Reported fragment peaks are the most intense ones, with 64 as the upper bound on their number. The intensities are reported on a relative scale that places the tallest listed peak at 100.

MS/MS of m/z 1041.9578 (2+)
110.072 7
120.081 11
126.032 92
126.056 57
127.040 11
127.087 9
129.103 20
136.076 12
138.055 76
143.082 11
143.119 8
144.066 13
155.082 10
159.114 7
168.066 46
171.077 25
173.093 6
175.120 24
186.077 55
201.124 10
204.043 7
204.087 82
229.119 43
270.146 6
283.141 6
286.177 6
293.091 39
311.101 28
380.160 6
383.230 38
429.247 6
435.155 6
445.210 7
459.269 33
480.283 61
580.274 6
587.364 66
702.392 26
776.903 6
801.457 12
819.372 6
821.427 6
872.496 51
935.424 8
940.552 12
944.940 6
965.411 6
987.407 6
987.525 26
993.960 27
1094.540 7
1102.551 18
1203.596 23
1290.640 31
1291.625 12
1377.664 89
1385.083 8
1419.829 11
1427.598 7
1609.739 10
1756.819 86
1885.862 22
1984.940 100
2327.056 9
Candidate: VEFS[+79.9663]YSSTDDAVDKGQVR
Match probability: 95%
Modifications: phosphorylation on S4
Theoretical neutral mass: 2081.8943 Da
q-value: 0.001
Protein: Ig-like domain-containing protein (A0A913Y702)
Protein's organism: Exaiptasia diaphana
Order taken from the database: V1-E2, F3-Y5, G15-V17
Annotated peaks: 120.081 imm. F, 136.076 imm. Y, 175.120 y1+, 201.124 a2+, 229.119 b2+, 445.210 b4-H3PO4+, 459.269 y4+, 587.364 y5+, 702.392 y6+, 801.457 y7+, 872.496 y8+, 987.525 y9+, 1102.551 y10+, 1203.596 y11+, 1290.640 y12+, 1377.664 y13+, 1609.739 y15-H3PO4+, 1756.819 y16-H3PO4+, 1885.862 y17-H3PO4+

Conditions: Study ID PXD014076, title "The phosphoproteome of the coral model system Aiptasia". The biological material was derived from Exaiptasia diaphana. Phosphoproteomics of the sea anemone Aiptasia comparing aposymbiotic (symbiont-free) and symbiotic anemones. Sample conditions: material: whole anemones; extract: TiO2 phosphopeptide enrichment after high pH fractionation. The enzyme used for digestion was trypsin. Processing: isotope clusters collapsed and converted to charge 1; other peaks left as measured.